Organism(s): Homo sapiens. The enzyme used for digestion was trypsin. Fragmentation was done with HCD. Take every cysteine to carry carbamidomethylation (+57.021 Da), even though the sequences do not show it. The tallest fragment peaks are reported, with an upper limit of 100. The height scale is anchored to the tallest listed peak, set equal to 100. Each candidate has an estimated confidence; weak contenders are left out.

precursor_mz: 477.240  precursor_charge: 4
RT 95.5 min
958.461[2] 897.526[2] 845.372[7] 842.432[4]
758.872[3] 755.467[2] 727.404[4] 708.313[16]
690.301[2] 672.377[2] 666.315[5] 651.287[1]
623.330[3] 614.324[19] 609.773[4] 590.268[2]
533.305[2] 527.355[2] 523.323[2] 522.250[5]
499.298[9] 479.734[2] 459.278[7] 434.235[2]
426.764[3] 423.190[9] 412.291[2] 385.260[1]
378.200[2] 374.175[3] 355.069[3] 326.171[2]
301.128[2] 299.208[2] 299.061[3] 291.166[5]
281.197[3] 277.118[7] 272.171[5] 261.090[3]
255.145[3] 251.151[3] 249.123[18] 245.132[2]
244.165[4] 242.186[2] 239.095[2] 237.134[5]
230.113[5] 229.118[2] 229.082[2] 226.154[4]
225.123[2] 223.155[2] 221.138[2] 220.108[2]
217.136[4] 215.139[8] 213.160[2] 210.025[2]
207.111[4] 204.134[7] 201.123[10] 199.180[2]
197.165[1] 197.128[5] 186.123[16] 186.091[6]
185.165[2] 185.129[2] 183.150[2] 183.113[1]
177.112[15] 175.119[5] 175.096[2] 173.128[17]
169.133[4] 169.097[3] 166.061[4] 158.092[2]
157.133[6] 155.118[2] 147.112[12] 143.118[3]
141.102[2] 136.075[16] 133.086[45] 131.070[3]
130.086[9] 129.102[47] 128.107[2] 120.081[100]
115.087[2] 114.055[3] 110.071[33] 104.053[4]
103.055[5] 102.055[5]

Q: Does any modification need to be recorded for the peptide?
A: Negative.

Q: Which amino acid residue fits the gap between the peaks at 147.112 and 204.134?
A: Between the peaks lies a gap of 57.022, matching glycine (G), for which the residue mass is 57.021.

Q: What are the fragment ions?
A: 102.06 = E immonium; 104.05 = M immonium; 110.07 = H immonium; 120.08 = F immonium; 129.10 = y1-H2O+; 130.09 = y1-NH3+; 147.11 = y1+; 186.12 = y2-H2O+; 204.13 = y2+; 249.12 = a2+; 277.12 = b2+; 291.17 = y3+; 299.21 = internal LGK; 374.18 = internal LME; 378.20 = y4+; 412.29 = internal LGKL; 423.19 = y9++; 479.73 = y10++; 522.25 = y6+; 609.77 = y12++; 651.29 = y7+; 666.32 = y13++; 690.30 = y8-H2O+; 708.31 = y8+; 758.87 = y15++; 845.37 = y9+; 958.46 = y10+

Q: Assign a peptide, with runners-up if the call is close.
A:
1. FELGKLMELHGEGSSSGK: 0.99

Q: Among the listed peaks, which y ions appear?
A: y1, y2, y3, y4, y6, y7, y8, y9, y10, y12, y13 and y15.

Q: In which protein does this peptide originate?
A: Small ribosomal subunit protein eS1 (RPS3A, P61247), residues 223 to 240.

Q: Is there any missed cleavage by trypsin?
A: Yes, 1; the enzyme did not cut after K5.

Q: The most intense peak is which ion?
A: Assignment for m/z 120.081: F immonium, i.e. the immonium ion of phenylalanine.